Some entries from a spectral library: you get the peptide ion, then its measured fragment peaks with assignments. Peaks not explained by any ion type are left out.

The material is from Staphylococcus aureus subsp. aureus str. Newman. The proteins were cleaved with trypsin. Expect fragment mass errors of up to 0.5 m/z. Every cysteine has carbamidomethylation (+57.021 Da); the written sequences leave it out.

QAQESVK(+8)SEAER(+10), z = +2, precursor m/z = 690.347
311.1 (3) = b3-NH3+
385.3 (3) = y3+
440.3 (2) = b4-NH3+
462.4 (3) = y8++
514.4 (3) = y4+
601.4 (12) = y5+
681.3 (100) = prec-H2O++
737.6 (8) = y6+
738.4 (1) = y6+ M+1
836.6 (3) = y7+
923.7 (7) = y8+
924.7 (1) = y8+ M+1
1052.6 (5) = y9+
Conf.: 99%

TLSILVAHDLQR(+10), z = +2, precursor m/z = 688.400
215.2 (2) = b2+
284.2 (10) = b3-H2O+
296.2 (3) = y2-NH3+
302.2 (4) = b3+
313.3 (4) = y2+
397.3 (16) = b4-H2O+
426.3 (17) = y3+
481.4 (12) = y8++
510.4 (11) = b5-H2O+
537.9 (13) = y9++
541.3 (23) = y4+
581.4 (66) = y10++
609.5 (12) = b6-H2O+
678.5 (59) = y5+
732.4 (4) = y6-NH3+
749.5 (100) = y6+
750.4 (15) = y6+ M+1
835.7 (7) = b8+
848.5 (87) = y7+
849.6 (18) = y7+ M+1
950.7 (15) = b9+
961.6 (43) = y8+
962.7 (8) = y8+ M+1
1074.8 (6) = y9+
1075.8 (2) = y9+ M+1
1161.8 (9) = y10+
1162.7 (3) = y10+ M+1
1191.8 (3) = b11+
Conf.: 99%

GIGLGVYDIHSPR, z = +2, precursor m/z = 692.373
272.1 (7) = y2+
341.3 (27) = b4+
359.2 (17) = y3+
444.3 (10) = y7++
469.4 (17) = a6+
496.3 (16) = y4+
607.4 (63) = y11++
609.4 (33) = y5+
683.3 (46) = prec-H2O++
724.4 (25) = y6+
887.4 (100) = y7+
1025.6 (28) = b10+
1043.7 (45) = y9+
1044.7 (12) = y9+ M+1
1112.7 (13) = b11+
1213.7 (8) = y11+
Conf.: 99%

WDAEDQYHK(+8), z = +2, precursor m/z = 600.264
302.1 (5) = b2+
373.2 (4) = b3+
449.8 (14) = y7++
455.4 (3) = y3+
502.3 (3) = b4+
507.4 (5) = y8++
583.4 (13) = y4+
591.7 (100) = prec-H2O++
617.4 (3) = b5+
698.4 (10) = y5+
699.5 (1) = y5+ M+1
827.5 (9) = y6+
898.6 (25) = y7+
899.7 (1) = y7+ M+1
908.4 (2) = b7+
1013.6 (6) = y8+
1045.6 (5) = b8+
Conf.: 99%

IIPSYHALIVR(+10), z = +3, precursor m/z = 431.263
227.1 (9) = b2+
355.8 (15) = y9+++ or b6++
533.3 (100) = y9++
Conf.: 99%